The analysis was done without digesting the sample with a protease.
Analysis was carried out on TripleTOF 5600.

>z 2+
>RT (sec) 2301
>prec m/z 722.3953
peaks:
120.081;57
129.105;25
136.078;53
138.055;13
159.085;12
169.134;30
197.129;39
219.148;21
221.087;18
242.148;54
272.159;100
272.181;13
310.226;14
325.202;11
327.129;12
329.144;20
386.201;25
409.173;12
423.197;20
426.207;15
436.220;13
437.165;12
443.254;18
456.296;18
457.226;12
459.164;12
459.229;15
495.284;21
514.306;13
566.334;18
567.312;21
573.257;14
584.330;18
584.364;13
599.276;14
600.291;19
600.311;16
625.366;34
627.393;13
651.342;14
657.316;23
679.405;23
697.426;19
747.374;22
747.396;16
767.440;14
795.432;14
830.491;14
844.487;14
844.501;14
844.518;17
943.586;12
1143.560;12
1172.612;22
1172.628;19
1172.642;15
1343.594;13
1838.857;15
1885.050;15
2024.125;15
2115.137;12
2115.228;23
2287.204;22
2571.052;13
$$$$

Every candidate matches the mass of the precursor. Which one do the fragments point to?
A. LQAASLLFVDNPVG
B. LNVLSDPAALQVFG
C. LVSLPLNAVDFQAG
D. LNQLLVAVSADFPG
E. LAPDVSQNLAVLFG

The answer is A, LQAASLLFVDNPVG. Per candidate, the matched b and y ions number 10 for A, 0 for B, 0 for C, 0 for D and 0 for E.

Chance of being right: 99%
Ion assignments: 120.081 -> imm(F) | 242.148 -> b2 | 272.159 -> y3 | 327.129 -> int DNP | 329.144 -> int VDN | 386.201 -> y4 | 566.334 -> b6-H2O | 567.312 -> b6-NH3 | 584.330 -> b6 | 600.291 -> y6 | 679.405 -> b7-H2O | 697.426 -> b7 | 747.374 -> y7 | 844.487 -> b8 | 943.586 -> b9 | 1172.628 -> b11